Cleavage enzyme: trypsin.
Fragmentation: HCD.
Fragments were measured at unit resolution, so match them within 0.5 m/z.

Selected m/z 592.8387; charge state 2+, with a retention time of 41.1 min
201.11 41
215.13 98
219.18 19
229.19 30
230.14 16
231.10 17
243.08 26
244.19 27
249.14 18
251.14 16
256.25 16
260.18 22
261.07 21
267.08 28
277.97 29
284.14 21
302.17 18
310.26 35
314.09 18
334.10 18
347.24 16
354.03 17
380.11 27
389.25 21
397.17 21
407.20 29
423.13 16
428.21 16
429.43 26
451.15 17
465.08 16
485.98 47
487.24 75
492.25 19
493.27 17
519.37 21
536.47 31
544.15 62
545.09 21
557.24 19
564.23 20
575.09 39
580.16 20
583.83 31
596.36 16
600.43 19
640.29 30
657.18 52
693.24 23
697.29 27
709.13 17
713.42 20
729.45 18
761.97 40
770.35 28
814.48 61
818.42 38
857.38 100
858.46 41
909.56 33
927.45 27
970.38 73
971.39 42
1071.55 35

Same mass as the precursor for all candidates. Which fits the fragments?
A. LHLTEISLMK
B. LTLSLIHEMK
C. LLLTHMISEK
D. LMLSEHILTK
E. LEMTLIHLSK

B, sequence LTLSLIHEMK. Ion matches (b and y): 7 for A, 14 for B, 6 for C, 3 for D and 5 for E.

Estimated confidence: 99%
Peak assignments:
277.97 y2
407.20 y3
544.15 y4
657.18 y5
770.35 y6
857.38 y7
429.43 y7(2+)
970.38 y8
485.98 y8(2+)
1071.55 y9
536.47 y9(2+)
215.13 b2
640.29 y5-NH3
310.26 b3-H2O
397.17 b4-H2O
583.83 prec-H2O(2+)
545.09 y4 iso1
858.46 y7 iso1
971.39 y8 iso1